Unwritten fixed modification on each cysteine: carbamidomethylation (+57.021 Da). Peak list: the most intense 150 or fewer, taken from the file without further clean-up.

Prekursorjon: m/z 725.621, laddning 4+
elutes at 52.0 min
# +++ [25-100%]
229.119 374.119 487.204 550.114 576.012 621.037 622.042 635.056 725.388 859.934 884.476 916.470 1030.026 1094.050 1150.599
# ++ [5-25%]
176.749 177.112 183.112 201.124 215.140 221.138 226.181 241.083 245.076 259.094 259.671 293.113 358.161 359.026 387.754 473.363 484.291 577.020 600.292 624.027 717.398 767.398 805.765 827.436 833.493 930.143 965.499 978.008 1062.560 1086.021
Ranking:
1) IDEEILQEVINM(ox)GFDRNHLIESLR (90%)
Formula: C125H203N35O42S; Monoisotopic mass: 2898.4546 Da; Backbone bonds with an ion: 7 of 23; Neutral mass: 2898.455 Da; Order not fixed by the main ion series: I1-D2, V9-R24
Peak annotations:
m/z 201.12: a2+
m/z 229.12: b2+
m/z 358.16: b3+
m/z 374.12: int DEE
m/z 487.20: b4+
m/z 600.29: b5+
m/z 767.40: y19+++
m/z 965.50: y16++
m/z 1030.03: y17++
m/z 1094.05: y18++
m/z 1150.60: y19++

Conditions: Derived from Arabidopsis thaliana. Proteolytic enzyme: trypsin.